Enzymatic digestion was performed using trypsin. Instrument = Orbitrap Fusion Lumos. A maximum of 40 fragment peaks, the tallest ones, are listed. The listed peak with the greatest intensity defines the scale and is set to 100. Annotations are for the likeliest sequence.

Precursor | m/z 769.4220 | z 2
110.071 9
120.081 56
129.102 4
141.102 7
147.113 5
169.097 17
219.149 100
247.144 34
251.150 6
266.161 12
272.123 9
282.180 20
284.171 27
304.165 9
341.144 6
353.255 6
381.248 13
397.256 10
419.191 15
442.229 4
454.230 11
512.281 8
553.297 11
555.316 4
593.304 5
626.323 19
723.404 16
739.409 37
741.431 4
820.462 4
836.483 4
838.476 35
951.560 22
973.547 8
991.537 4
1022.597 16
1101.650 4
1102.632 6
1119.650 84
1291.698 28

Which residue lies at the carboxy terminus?
Lysine, i.e. K.

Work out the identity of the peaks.
147.113 (y1), 284.171 (y2), 397.256 (y3), 512.281 (y4), 626.323 (y5), 739.409 (y6), 838.476 (y7), 951.560 (y8), 1022.597 (y9), 1119.650 (y10), 1291.698 (y12), 247.144 (b2), 304.165 (b3), 419.191 (b4), 129.102 (y1-H2O), 266.161 (y2-H2O), 820.462 (y7-H2O), 1102.632 (y10-NH3), 219.149 (a2), 141.102 (internal-PA-CO), 169.097 (internal-PA), 251.150 (internal-IH), 272.123 (internal-VGD), 282.180 (internal-PAL), 341.144 (internal-GDPA), 381.248 (internal-PALV), 442.229 (internal-VLND), 110.071 (imm H), 120.081 (imm F)

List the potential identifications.
FVGDPALVLNDIHK
Match probability: 99%
Close rivals: n/a

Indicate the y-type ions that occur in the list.
y1, y2, y3, y4, y5, y6, y7, y8, y9, y10 and y12.

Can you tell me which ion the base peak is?
You are looking at a2 at m/z 219.149, which corresponds to the first 2 residues (FV), charge 1+, minus CO.